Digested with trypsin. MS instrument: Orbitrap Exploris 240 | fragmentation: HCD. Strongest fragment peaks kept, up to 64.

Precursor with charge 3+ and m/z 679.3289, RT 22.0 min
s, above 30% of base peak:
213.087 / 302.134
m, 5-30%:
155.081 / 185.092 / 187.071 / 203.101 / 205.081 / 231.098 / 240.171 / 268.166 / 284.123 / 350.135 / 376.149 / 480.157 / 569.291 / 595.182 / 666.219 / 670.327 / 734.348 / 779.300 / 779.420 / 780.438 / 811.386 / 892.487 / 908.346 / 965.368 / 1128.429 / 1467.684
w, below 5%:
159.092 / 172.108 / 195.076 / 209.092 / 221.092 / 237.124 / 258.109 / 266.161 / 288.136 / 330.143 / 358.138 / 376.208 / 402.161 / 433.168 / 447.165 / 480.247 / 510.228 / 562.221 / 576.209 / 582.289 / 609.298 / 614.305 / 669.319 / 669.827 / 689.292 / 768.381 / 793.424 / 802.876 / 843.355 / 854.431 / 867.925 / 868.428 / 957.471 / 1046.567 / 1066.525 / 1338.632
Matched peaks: y2+ +DA = 205.081 | y3+ +P = 302.134 | y6+ +PGL = 569.291 | b2+ +HK = 266.161 | b4+ +ED = 510.228 | b5+ +V = 609.298 | b8+ +AVI = 892.487 | b9+ +C(pam) = 1066.525 | b12+ +SGQ = 1338.632 | b12++ = 669.827 | b13+ +E = 1467.684 | b13++ = 734.348 | b15++ +PG = 811.386 | b16++ +L = 867.925 | y2-H2O+ = 187.071 | y3-H2O+ = 284.123 | b15-NH3++ = 802.876 | PGL internal = 268.166 | SGQE internal = 402.161 | C(pam)SGQ internal = 447.165 | PGLPD internal = 480.247 | b16++ 13C = 868.428
Best hit: HKEDVAVIC(pam)SGQEPGLPDA - 99%
Modified residues: propionamide on C9
Formula: C86H138N24O31S
Error: -1.6 ppm
Explained intensity: 41%
Bonds covered: 10 of 18
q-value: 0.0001
Precursor neutral mass: 2034.965 Da
Stretches of unproven order: H1-K2, E3-D4, A6-I8, S10-Q12, P14-G15, D18-A19